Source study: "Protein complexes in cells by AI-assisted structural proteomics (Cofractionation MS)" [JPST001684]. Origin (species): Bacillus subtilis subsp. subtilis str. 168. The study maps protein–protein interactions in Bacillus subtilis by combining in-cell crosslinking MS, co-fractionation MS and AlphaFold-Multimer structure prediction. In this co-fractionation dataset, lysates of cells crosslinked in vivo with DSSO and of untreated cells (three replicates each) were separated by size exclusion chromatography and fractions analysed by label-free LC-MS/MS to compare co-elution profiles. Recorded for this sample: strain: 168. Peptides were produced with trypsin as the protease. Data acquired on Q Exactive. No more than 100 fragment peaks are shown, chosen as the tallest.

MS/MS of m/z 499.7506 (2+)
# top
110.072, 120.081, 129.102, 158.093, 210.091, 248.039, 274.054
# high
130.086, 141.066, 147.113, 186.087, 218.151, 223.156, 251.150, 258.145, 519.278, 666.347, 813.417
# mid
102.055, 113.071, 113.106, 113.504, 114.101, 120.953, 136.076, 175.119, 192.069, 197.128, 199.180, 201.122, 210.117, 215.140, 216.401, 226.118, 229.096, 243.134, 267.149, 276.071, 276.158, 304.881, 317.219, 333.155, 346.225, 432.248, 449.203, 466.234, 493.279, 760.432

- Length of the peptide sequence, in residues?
  It has 9 residues.

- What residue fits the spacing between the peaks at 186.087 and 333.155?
  The interval measures 147.068 and matches phenylalanine (F), residue mass 147.068.

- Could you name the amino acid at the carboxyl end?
  Lysine, symbol K.

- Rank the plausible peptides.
  #1 NAFFSDVAK (confidence 99%)

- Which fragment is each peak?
  120.081 [imm F], 129.102 [y1-18], 130.086 [y1-17], 147.113 [y1], 158.093 [a2], 186.087 [b2], 201.122 [y2-17], 218.151 [y2], 317.219 [y3], 333.155 [b3], 432.248 [y4], 449.203 [int(FSDV)], 519.278 [y5], 666.347 [y6], 813.417 [y7]

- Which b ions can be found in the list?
  b2 and b3.